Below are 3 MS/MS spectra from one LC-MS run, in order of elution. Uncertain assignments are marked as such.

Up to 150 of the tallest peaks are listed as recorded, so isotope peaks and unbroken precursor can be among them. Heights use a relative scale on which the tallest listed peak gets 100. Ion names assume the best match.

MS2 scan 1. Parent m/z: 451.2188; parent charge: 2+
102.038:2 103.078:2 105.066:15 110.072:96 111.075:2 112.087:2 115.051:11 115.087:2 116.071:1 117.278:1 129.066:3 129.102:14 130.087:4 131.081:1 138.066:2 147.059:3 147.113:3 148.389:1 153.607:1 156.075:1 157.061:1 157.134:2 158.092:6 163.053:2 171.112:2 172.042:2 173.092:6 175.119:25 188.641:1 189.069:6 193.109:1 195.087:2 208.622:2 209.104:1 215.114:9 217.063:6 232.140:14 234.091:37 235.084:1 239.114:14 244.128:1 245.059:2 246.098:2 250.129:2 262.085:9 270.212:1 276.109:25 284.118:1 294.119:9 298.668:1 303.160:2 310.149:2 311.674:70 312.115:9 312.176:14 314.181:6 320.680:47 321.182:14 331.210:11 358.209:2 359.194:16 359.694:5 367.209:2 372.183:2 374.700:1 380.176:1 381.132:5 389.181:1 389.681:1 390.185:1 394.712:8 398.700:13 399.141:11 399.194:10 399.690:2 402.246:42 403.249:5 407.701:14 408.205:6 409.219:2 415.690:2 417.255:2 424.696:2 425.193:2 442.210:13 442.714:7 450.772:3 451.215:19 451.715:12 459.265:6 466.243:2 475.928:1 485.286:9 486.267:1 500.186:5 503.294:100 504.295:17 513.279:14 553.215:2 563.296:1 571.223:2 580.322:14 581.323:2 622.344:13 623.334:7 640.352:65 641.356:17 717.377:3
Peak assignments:
110.072: immonium H
111.075: immonium H M+1
112.087: immonium R-NH3
158.092: y1-NH3
171.112: internal AV
173.092: internal TA
175.119: y1
215.114: y2-NH3
232.140: y2
234.091: a2
239.114: internal HT
262.085: b2
310.149: internal HTA
311.674: y6-H2O++
312.176: y6-H2O++ M+1
314.181: y3-NH3
320.680: y6++
321.182: y6++ M+1
331.210: y3
381.132: b3-H2O
398.700: y7-H2O++
399.141: b3
399.194: y7-NH3++
402.246: y4
403.249: y4 M+1
407.701: y7++
408.205: y7++ M+1
409.219: internal HTAV
442.210: p-H2O++
442.714: p-H2O++ M+1
451.215: p++
451.715: p++ M+1
485.286: y5-H2O
486.267: y5-NH3
500.186: b4
503.294: y5
504.295: y5 M+1
553.215: b5-H2O
571.223: b5
622.344: y6-H2O
623.334: y6-NH3
640.352: y6
641.356: y6 M+1
Assignment: SC[Propionamide]HTAVGR, probability 0.75 or none of these, probability 0.25

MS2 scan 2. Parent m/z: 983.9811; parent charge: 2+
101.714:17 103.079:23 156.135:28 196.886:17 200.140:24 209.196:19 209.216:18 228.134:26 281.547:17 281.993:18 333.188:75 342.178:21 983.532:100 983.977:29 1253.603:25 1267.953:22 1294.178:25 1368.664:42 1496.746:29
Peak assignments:
200.140: a2
228.134: b2
333.188: y3
342.178: b3
983.977: p++
1368.664: y11
1496.746: y12
Assignment: NLNEKDYE[Methyl]LLC[Carbamidomethyl]LDGTR, probability 0.20 or NLNEKDYELLC[Carbamidomethyl]LD[Methyl]GTR, probability 0.20 or none of these, probability 0.60
The fragments leave the site open.

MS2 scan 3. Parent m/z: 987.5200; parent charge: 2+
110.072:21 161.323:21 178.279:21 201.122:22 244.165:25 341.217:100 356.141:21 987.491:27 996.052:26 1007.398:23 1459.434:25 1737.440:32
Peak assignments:
201.122: a2
244.165: y2
341.217: y3
1007.398: b9
Assignment: DLNSDM[Oxidation]DSILASLKLPPK selected as M+1, probability 0.60 or none of these, probability 0.40

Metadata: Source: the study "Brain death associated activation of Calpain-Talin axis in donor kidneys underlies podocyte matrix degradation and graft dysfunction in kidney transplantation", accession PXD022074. The sample originates from Homo sapiens. Sample conditions: run type: fraction series; material: kidney cortex biopsy, pooled; fraction: gel slice 09. Protein cleavage by trypsin. These spectra were measured on Q Exactive HF.